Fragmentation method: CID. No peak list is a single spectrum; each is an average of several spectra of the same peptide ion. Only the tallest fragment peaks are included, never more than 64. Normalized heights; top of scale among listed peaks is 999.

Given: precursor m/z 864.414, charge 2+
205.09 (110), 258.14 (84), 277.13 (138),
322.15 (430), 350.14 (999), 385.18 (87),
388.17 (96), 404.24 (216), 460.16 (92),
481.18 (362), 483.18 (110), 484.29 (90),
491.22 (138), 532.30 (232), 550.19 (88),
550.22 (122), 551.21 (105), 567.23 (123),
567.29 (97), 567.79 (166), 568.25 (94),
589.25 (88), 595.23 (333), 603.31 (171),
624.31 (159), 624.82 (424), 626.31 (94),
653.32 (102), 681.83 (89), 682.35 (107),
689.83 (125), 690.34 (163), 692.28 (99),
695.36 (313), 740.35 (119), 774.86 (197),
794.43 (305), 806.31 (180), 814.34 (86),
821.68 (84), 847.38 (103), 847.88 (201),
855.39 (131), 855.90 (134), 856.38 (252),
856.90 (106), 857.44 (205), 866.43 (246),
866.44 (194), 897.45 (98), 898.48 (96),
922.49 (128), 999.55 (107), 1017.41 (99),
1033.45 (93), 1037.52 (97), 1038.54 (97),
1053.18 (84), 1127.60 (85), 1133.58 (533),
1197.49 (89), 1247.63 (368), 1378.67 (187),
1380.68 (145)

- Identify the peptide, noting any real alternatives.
  YWMNPNQVYQSGLK (confidence 99%)

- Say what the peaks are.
  404.24 = y4 | 532.30 = y5 | 695.36 = y6 | 794.43 = y7 | 922.49 = y8 | 1133.58 = y10 | 567.29 = y10^2 | 1247.63 = y11 | 624.31 = y11^2 | 1378.67 = y12 | 689.83 = y12^2 | 350.14 = b2 | 481.18 = b3 | 595.23 = b4 | 692.28 = b5 | 806.31 = b6 | 1033.45 = b8 | 322.15 = a2 | 567.23 = a4 | 855.39 = prec-H2O^2 | 855.90 = prec-NH3^2 | 690.34 = y12^2 13C

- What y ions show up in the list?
  y4, y5, y6, y7, y8, y10, y11 and y12.

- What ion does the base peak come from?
  m/z 350.14, ion b2, the first 2 residues (YW), charge 1+.

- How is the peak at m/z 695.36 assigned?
  It is y6 at m/z 695.36: the last 6 residues (YQSGLK), charge 1+.